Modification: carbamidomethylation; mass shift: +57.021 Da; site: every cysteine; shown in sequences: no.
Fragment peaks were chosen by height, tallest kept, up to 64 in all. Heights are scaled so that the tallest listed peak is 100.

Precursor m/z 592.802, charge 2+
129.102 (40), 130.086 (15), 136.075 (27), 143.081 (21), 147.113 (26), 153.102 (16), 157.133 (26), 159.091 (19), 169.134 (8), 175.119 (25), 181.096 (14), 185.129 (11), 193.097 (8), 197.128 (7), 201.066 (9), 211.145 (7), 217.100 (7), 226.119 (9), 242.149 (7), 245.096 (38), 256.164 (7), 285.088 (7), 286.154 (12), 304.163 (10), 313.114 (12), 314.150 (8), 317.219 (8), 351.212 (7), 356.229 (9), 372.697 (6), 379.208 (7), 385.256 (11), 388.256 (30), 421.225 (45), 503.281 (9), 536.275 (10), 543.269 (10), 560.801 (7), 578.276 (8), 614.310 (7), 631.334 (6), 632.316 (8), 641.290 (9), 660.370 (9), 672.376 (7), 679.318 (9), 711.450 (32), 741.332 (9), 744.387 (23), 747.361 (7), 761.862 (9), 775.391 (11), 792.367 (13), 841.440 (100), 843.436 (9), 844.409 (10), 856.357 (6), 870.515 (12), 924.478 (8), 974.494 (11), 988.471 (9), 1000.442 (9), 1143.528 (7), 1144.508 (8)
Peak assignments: {"841.440": "y7", "421.225": "y7++", "175.119": "y1", "744.387": "y6", "286.154": "y2-H2O", "304.163": "y2", "543.269": "y9++", "988.471": "y8", "924.478": "y8-CH4SO", "169.134": "a2", "197.128": "b2", "560.801": "p-CH4SO++", "372.697": "y6++"}
Interpretation: VPM[Oxidation]PPLTEER
Assignment confidence: 99%
Alternatives: n/a
PTMs: oxidation on M3
Share of listed intensity explained: 30%
Cleavages seen: 6 of 9
Protein: Ribosome-recycling factor (frr, Q1LNF5)
Location: 101-110
Observed mass: 1183.589 Da
Residues the ladder does not order: P5-E8

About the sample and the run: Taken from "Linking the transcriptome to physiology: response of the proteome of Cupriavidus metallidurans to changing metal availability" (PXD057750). Source organism: Cupriavidus metallidurans CH34. The sample: medium: Tris-buffered mineral salt medium with sodium gluconate. enzyme=trypsin. Which instrument and fragmentation? Orbitrap Exploris 480 and HCD.